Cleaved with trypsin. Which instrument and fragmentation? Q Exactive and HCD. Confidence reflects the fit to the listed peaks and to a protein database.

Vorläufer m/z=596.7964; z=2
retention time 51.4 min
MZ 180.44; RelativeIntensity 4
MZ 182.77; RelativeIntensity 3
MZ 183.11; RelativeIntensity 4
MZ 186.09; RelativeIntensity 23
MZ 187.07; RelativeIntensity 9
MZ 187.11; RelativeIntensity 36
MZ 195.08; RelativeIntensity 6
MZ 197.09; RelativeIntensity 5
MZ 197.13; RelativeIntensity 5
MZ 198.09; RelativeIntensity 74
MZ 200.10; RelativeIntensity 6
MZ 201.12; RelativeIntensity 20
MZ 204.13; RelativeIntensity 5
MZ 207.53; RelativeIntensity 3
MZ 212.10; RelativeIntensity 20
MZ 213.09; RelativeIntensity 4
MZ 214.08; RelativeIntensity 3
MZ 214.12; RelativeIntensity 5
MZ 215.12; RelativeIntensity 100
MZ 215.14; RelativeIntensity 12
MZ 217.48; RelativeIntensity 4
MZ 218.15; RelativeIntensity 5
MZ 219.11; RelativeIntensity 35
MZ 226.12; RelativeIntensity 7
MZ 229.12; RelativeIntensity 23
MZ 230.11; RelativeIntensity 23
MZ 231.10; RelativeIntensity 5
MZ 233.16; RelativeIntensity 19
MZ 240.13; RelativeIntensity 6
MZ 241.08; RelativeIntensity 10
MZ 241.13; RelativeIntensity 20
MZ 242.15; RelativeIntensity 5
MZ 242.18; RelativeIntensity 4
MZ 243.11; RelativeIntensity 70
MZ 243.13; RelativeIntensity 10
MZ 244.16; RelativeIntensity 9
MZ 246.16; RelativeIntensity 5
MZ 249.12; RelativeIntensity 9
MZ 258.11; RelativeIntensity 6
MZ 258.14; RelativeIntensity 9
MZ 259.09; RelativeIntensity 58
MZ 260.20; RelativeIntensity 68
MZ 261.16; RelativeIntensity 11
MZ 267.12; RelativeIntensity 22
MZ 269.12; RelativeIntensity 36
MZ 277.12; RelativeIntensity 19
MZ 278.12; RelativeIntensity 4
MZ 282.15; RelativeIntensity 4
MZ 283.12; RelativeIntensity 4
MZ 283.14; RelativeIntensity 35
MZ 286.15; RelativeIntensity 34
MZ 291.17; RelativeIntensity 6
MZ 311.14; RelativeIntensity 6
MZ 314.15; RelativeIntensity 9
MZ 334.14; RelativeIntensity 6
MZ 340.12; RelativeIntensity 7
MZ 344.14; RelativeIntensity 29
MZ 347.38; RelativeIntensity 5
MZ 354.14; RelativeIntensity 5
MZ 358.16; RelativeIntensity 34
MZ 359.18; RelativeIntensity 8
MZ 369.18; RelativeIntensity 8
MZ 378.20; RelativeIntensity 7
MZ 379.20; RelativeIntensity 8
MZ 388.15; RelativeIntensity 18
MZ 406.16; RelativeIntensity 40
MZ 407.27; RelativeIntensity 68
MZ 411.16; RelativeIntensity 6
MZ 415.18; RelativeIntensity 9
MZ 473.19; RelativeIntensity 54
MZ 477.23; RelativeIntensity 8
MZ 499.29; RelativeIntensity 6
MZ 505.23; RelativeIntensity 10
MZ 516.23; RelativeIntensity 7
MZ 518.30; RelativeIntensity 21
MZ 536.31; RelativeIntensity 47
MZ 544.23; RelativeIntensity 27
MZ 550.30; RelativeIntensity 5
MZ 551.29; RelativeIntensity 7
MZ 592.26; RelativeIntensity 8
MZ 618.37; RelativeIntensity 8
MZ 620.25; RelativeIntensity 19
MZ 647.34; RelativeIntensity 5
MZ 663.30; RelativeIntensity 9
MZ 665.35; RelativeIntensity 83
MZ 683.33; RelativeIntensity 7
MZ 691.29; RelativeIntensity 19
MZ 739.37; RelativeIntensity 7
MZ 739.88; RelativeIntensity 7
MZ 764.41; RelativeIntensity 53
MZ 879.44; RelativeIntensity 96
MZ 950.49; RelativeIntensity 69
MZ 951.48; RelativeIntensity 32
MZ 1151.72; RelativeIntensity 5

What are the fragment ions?
260.20 -> y2, 407.27 -> y3, 536.31 -> y4, 665.35 -> y5, 764.41 -> y6, 879.44 -> y7, 950.49 -> y8, 243.11 -> b4, 314.15 -> b5, 242.18 -> y2-H2O, 518.30 -> y4-H2O, 647.34 -> y5-H2O, 411.16 -> b6-H2O, 215.12 -> a4, 286.15 -> a5, 186.09 -> GGA internal, 200.10 -> GAA internal, 258.11 -> AAD internal, 344.14 -> DVE internal, 358.16 -> VEE internal, 388.15 -> EEF-H2O internal, 406.16 -> EEF internal, 415.18 -> ADVE internal, 473.19 -> DVEE internal, 505.23 -> VEEF internal

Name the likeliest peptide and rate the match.
GGGAADVEEFLK (firm)